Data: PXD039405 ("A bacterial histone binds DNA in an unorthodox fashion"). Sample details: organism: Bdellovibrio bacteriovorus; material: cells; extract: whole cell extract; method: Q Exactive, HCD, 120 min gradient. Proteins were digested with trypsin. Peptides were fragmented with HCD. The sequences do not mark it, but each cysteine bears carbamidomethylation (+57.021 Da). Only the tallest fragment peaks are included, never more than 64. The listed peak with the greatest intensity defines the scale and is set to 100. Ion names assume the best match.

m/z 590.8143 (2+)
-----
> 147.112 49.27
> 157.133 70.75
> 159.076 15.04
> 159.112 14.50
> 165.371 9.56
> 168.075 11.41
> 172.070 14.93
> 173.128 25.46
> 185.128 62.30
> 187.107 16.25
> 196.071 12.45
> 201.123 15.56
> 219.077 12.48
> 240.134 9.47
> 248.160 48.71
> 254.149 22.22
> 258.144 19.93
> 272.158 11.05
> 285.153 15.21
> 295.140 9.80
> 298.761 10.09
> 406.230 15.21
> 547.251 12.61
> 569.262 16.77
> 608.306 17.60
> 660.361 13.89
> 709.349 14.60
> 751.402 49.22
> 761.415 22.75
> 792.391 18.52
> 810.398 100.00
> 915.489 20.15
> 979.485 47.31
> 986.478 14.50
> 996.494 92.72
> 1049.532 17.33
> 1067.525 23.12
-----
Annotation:
147.112: y1
248.160: y2
406.230: y4
608.306: y5
709.349: y6
810.398: y7
996.494: y9
1067.525: y10
185.128: b2
272.158: b3
792.391: y7-H2O
979.485: y9-NH3
1049.532: y10-H2O
254.149: b3-H2O
157.133: a2
159.076: internal AS
159.112: internal SV-CO
173.128: internal VT-CO
187.107: internal SV
201.123: internal VT
240.134: internal ASV-H2O
258.144: internal ASV
Best hit: IASVTTW(ox)GTTK [fairly high]
Modifications: oxidation on W7
Elemental formula: C52H85N13O18
Monoisotopic mass: 1179.6136 Da
Matched intensity: 75%
Observed mass: 1179.614 Da
Order not fixed by the main ion series: G8-T9